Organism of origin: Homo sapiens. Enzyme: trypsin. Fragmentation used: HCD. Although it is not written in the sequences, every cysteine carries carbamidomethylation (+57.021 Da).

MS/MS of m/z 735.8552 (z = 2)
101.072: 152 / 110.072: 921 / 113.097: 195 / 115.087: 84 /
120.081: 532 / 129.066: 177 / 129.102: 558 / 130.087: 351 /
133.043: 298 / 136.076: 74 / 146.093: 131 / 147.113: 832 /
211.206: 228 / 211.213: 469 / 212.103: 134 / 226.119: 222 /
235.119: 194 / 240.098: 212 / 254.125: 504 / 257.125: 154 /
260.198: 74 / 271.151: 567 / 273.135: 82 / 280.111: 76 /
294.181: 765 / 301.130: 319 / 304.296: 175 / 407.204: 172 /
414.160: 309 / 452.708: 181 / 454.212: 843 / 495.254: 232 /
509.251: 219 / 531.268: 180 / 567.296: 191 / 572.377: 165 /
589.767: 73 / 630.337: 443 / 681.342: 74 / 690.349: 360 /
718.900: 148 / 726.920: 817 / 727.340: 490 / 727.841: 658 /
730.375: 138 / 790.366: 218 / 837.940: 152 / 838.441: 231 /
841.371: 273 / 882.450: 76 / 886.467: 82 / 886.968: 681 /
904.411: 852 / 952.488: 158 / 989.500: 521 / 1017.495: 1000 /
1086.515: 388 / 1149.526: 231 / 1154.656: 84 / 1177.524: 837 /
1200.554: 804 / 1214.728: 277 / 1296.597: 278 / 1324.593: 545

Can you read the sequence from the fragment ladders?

The 2+ precursor ion, m/z 735.8552, has neutral mass 1469.696 Da.

We read the y series from the C-terminus, starting from water plus a proton (19.018):
y1 147.113: +128.095 = K
y2 294.181: +147.068 = F
y3 454.212: +160.031 = C(+57.02)
y4 567.296: +113.084 = L/I
y5 681.342: +114.046 = N
y6 841.371: +160.029 = C(+57.02)
y? 1200.554: +359.183 = an unresolved gap
How far from the last y ion to MH+? 270.15 = tentatively N + R, order unknown

Beginning at a proton (1.007), read the b ions from the N-terminus:
b2 271.151: +270.144 = tentatively N + R, order unknown
b4 531.268: +260.117 = tentatively L/I + M(+15.99), or P + Y, order unknown
b5 630.337: +99.069 = V
b6 790.366: +160.029 = C(+57.02)
b7 904.411: +114.045 = N
b8 1017.495: +113.084 = L/I
b9 1177.524: +160.029 = C(+57.02)
b10 1324.593: +147.069 = F
Delta mass, final b ion to full peptide (MH+ minus water): 128.10 = K

Combined: [270.144 Da][260.117 Da]VCNLCFK. These steps give only the mass of each gap. L = Leu or Ile.

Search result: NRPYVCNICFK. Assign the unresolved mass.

The gap of 270.144 is NR, calculated 270.144.
The gap of 260.117 is PY, calculated 260.116.
Peptide mass: 1469.691 Da (calculated).

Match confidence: 99%
Fragment assignments:
- F immonium, 120.08
- y1-H2O, 129.10
- y1-NH3, 130.09
- C(cam) immonium, 133.04
- Y immonium, 136.08
- y1, 147.11
- b2-NH3, 254.13
- b2, 271.15
- y2, 294.18
- b7²⁺, 452.71
- y3, 454.21
- b8²⁺, 509.25
- b4, 531.27
- y4, 567.30
- b5, 630.34
- y5, 681.34
- parent-NH3²⁺, 727.34
- parent-NH3²⁺ iso1, 727.84
- b6, 790.37
- y6, 841.37
- b7, 904.41
- a8, 989.50
- b8, 1017.50
- a9, 1149.53
- b9, 1177.52
- y9, 1200.55
- a10, 1296.60
- b10, 1324.59